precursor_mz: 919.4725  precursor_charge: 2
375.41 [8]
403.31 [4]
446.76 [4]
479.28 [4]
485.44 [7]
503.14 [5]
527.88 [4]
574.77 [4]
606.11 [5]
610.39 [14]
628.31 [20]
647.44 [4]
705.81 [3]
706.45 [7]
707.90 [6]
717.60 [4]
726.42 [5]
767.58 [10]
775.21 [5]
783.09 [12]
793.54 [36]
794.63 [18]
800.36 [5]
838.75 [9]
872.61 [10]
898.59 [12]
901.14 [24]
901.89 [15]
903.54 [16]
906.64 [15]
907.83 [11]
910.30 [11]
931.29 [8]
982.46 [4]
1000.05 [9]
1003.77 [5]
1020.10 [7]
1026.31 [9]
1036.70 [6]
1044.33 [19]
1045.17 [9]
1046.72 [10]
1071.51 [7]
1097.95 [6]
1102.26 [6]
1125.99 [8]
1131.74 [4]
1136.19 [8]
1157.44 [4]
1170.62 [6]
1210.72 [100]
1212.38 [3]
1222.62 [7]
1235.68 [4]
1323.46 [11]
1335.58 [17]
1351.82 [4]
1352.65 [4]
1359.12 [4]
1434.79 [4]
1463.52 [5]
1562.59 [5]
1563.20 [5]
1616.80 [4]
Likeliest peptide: GSELQLPFQAC[Trioxidation]LKVEK (prob. 90%)
Modified residues: trioxidation on C11
Mass error: +0.7 ppm
Backbone bonds with an ion: 9 of 15
Source protein: Pre-mRNA-processing-splicing factor 8 (PRPF8, Q6P2Q9)
Organism: Homo sapiens
Stretches of unproven order: G1-E3, P7-F8, Q9-A10, V14-K16
Peak annotations:
375.41 [8] (y3)
403.31 [4] (?)
446.76 [4] (?)
479.28 [4] (?)
485.44 [7] (y4-H2O)
503.14 [5] (?)
527.88 [4] (?)
574.77 [4] (?)
606.11 [5] (y10^2)
610.39 [14] (b6-H2O)
628.31 [20] (b6)
647.44 [4] (?)
705.81 [3] (?)
706.45 [7] (?)
707.90 [6] (?)
717.60 [4] (?)
726.42 [5] (y12^2)
767.58 [10] (y6)
775.21 [5] (?)
783.09 [12] (y13^2)
793.54 [36] (?)
794.63 [18] (?)
800.36 [5] (?)
838.75 [9] (y14-H2O^2 or y7)
872.61 [10] (b8)
898.59 [12] (?)
901.14 [24] (?)
901.89 [15] (?)
903.54 [16] (?)
906.64 [15] (?)
907.83 [11] (?)
910.30 [11] (parent-H2O^2)
931.29 [8] (?)
982.46 [4] (b9-H2O)
1000.05 [9] (?)
1003.77 [5] (?)
1020.10 [7] (?)
1026.31 [9] (?)
1036.70 [6] (?)
1044.33 [19] (?)
1045.17 [9] (?)
1046.72 [10] (?)
1071.51 [7] (b10)
1097.95 [6] (?)
1102.26 [6] (?)
1125.99 [8] (?)
1131.74 [4] (?)
1136.19 [8] (?)
1157.44 [4] (?)
1170.62 [6] (?)
1210.72 [100] (y10)
1212.38 [3] (?)
1222.62 [7] (b11)
1235.68 [4] (?)
1323.46 [11] (y11)
1335.58 [17] (b12)
1351.82 [4] (?)
1352.65 [4] (?)
1359.12 [4] (?)
1434.79 [4] (y12-NH3)
1463.52 [5] (?)
1562.59 [5] (?)
1563.20 [5] (?)
1616.80 [4] (?)

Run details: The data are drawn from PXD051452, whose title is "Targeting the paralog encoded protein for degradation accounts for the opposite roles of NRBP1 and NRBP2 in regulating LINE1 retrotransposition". Species of origin: Homo sapiens. Proteins were proteolysed with trypsin. Fragment masses are of low resolution, good to about 0.5 m/z.